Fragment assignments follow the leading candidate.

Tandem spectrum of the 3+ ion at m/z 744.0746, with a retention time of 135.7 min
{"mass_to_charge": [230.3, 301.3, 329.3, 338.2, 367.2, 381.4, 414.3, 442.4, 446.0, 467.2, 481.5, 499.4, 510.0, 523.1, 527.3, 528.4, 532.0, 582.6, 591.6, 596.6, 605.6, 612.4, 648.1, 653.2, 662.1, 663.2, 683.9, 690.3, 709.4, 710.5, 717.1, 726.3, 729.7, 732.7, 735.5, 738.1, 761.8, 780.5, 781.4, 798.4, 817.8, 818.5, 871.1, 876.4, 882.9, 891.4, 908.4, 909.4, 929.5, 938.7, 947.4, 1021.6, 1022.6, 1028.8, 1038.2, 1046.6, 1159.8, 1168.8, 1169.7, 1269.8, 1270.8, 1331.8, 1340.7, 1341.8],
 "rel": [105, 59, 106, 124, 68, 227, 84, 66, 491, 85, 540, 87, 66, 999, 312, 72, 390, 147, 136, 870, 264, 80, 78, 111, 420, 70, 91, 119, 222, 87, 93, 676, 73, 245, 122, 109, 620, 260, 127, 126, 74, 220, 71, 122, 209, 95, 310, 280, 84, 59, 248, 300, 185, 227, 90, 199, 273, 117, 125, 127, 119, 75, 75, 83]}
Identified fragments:
* 338.2 = y2
* 467.2 = y3
* 709.4 = y5
* 780.5 = y6
* 908.4 = y7
* 1021.6 = y8
* 1168.8 = y9
* 1269.8 = y10
* 1340.7 = y11
* 735.5 = y12 2+
* 301.3 = b1
* 414.3 = b2
* 527.3 = b3
* 381.4 = b5 2+
* 446.0 = b6 2+
* 481.5 = b7 2+
* 532.0 = b8 2+
* 605.6 = b9 2+
* 662.1 = b10 2+
* 726.3 = b11 2+
* 761.8 = b12 2+
* 817.8 = b13 2+
* 882.9 = b14 2+
* 947.4 = b15 2+
* 1028.8 = b16 2+
* 891.4 = y7-NH3
* 523.1 = b8-H2O 2+
* 653.2 = b10-H2O 2+
* 717.1 = b11-H2O 2+
* 499.4 = a3
* 528.4 = b3 isotope
* 710.5 = y5 isotope
* 781.4 = y6 isotope
* 1022.6 = y8 isotope
* 1270.8 = y10 isotope
Candidate sequences:
  [TMT6plex]-ALLPHEATFLQALEEYR, 0.99
PTMs: a TMT 6/10/11-plex tag on the N-terminus
Elemental formula: C100[13C]4H161N24[15N]O29
Monoisotopic mass: 2229.1997 Da
Precursor mass error: +1.0 ppm
Cleavages seen: 15 of 16
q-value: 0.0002
Protein's organism: Paratrimastix pyriformis
Order not shown by the fragments: P4-H5

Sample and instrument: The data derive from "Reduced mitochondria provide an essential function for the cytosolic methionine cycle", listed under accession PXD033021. Organism: Paratrimastix pyriformis. Recorded for this sample: material: cells; tmt channels: differential centrifugation subcellular fractions (LOPIT). The digestion used trypsin. Spectra were acquired by CID fragmentation; the instrument was Orbitrap Fusion. Fragments were measured at unit resolution, so match them within 0.5 m/z.